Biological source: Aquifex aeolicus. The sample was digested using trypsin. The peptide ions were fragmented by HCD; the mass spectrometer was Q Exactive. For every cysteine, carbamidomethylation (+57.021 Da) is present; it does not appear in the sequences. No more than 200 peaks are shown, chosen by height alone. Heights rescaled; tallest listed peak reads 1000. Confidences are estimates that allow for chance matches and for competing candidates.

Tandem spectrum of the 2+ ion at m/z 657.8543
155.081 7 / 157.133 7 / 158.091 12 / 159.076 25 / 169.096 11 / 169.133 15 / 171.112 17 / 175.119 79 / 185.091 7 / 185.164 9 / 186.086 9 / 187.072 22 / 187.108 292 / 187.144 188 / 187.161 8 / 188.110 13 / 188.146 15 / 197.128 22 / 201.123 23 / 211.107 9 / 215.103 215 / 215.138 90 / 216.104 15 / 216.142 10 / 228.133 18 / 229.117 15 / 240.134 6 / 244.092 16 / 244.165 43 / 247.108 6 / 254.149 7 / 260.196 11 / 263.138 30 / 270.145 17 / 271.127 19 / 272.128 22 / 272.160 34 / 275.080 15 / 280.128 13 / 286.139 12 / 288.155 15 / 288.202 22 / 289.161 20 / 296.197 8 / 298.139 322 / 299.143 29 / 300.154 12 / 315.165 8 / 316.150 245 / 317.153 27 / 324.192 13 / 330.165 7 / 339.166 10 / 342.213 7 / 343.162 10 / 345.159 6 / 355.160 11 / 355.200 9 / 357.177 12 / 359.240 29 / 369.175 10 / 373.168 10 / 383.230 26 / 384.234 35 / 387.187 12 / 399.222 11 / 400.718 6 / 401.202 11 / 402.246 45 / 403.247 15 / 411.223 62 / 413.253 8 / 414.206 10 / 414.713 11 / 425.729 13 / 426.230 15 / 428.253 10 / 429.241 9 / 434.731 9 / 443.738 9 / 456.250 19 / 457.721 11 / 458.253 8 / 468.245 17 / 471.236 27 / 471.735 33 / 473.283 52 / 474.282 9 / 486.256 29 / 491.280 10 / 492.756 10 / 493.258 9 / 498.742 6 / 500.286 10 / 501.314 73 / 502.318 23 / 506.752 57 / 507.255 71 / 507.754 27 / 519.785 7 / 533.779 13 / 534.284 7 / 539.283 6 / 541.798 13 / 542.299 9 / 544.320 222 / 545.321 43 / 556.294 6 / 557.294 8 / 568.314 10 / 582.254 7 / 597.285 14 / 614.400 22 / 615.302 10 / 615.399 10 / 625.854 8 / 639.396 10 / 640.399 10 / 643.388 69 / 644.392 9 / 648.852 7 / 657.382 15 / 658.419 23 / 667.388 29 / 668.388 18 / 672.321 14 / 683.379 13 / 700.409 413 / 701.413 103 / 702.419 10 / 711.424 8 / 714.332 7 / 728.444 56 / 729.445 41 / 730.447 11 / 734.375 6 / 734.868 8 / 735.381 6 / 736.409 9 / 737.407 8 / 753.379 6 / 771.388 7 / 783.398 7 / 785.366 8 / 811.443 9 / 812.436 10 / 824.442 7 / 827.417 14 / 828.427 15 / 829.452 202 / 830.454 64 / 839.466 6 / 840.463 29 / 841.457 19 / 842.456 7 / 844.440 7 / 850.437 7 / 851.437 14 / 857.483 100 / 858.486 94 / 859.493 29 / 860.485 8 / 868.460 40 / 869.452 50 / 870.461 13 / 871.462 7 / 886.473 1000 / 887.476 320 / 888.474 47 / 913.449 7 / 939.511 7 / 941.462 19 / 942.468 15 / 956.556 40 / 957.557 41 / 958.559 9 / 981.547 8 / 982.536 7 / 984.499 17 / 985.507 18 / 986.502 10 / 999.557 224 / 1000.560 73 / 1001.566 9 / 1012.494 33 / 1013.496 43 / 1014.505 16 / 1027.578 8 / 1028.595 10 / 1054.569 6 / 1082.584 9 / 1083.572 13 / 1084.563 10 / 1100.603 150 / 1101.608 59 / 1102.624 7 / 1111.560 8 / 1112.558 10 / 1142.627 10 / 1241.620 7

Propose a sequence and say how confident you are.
{"DVTLGEGVANALR": "99%"}

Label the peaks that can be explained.
158.091 is y1-NH3, 159.076 is int(GE-CO), 171.112 is int(LG), 175.119 is y1, 186.086 is int(AN), 187.072 is int(GE), 187.108 is a2, 187.144 is int(TL-CO), 188.110 is a2 iso1, 188.146 is int(TL-CO) iso1, 197.128 is int(TL-H2O), 201.123 is int(VT), 215.103 is b2, 215.138 is int(TL), 216.104 is b2 iso1, 216.142 is int(TL) iso1, 228.133 is int(GVA), 244.092 is int(GEG), 254.149 is int(TLG-H2O), 272.160 is int(TLG), 286.139 is int(EGV), 288.155 is a3, 288.202 is y2, 298.139 is b3-H2O, 299.143 is b3-H2O iso1, 300.154 is int(LGE), 316.150 is b3, 317.153 is b3 iso1, 342.213 is y3-NH3, 343.162 is int(GEGV), 357.177 is int(LGEG), 359.240 is y3, 401.202 is int(TLGE), 411.223 is b4-H2O, 434.731 is y9-H2O^2, 443.738 is y9^2, 468.245 is b5-H2O, 473.283 is y4, 474.282 is y4 iso1, 486.256 is b5, 491.280 is y10-H2O^2, 500.286 is y10^2, 541.798 is y11-H2O^2, 542.299 is y11-H2O^2 iso1, 544.320 is y5, 545.321 is y5 iso1, 597.285 is b6-H2O, 615.302 is b6, 643.388 is y6, 644.392 is y6 iso1, 648.852 is prec-H2O^2, 672.321 is b7, 683.379 is y7-NH3, 700.409 is y7, 701.413 is y7 iso1, 702.419 is y7 iso2, 753.379 is b8-H2O, 771.388 is b8, 811.443 is y8-H2O, 829.452 is y8, 830.454 is y8 iso1, 868.460 is y9-H2O, 869.452 is y9-NH3, 870.461 is y9-NH3 iso1, 871.462 is y9-NH3 iso2, 886.473 is y9, 887.476 is y9 iso1, 888.474 is y9 iso2, 981.547 is y10-H2O, 982.536 is y10-NH3, 999.557 is y10, 1000.560 is y10 iso1, 1001.566 is y10 iso2, 1083.572 is y11-NH3, 1100.603 is y11, 1101.608 is y11 iso1

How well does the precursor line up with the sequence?
Calc. m/z 657.8542, error +0.1 ppm.

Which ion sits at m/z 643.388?
mz=643.388; ion=y6; description=the last 6 residues (VANALR), charge 1+

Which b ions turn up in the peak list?
b2, b3, b5, b6, b7 and b8.

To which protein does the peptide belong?
Succinyl-CoA ligase beta subunit (sucC1, O67330), residues 333 to 345.